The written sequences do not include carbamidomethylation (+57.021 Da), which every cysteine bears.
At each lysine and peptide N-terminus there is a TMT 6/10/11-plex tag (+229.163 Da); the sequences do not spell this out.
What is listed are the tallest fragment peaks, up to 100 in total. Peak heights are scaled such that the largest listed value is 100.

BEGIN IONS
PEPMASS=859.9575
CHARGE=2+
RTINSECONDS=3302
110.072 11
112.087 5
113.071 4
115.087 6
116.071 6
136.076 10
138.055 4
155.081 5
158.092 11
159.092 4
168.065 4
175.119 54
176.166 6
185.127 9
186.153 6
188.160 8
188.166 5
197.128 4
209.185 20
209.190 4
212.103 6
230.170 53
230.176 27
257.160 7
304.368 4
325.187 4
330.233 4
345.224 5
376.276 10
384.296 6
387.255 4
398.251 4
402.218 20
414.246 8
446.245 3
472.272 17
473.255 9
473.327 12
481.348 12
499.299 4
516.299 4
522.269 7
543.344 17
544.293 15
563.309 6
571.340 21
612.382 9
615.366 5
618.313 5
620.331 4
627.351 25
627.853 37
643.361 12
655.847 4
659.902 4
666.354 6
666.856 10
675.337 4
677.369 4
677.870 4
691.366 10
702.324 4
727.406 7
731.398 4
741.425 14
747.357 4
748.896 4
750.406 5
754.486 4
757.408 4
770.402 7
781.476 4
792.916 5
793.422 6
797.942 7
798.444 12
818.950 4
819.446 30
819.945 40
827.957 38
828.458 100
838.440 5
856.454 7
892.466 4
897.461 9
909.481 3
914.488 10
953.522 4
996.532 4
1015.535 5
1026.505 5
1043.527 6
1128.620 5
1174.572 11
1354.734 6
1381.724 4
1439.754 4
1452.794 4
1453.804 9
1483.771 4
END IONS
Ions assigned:
y1 +R: 175.119
y3 +AV: 345.224
b2 +GD: 402.218
b3 +A: 473.255
b4 +A: 544.293
b5 +V: 643.361
b7 +RD: 914.488
b8 +E: 1043.527
b8++: 522.269
y1-NH3: 158.092
y2-NH3: 257.160
y4-H2O: 398.251
y5-CH4SO: 499.299
y6-CH4SO: 612.382
y7-CH4SO: 741.425
y8-CH4SO: 856.454
b7-NH3: 897.461
b8-NH3: 1026.505
b12-CH4SO: 1381.724
a4: 516.299
a5: 615.366
a8: 1015.535
parent-CH4SO++: 827.957
imm(R-NH3): 112.087
tag ion: 230.170
Proposed peptide: GDAAVRDELM(ox)AAVR
P(correct): 99%
Mods: oxidation on M10 | Molecular formula: C68[13C]4H124N21[15N]O24S | Theoretical neutral mass: 1717.8984 Da | Mass error: +1.2 ppm | Bonds covered: 8 of 13 | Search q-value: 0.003 | Protein's organism: Homo sapiens | Observed mass: 1717.900 Da | Stretches of unproven order: G1-D2, R6-D7, L9-A11, A12-V13

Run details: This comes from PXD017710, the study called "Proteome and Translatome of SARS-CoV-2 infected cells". The biological material was derived from Homo sapiens. Sample details: run type: fraction series; material: cells; fraction: 3. Protease used: trypsin. Spectra were recorded on Q Exactive HF using HCD fragmentation.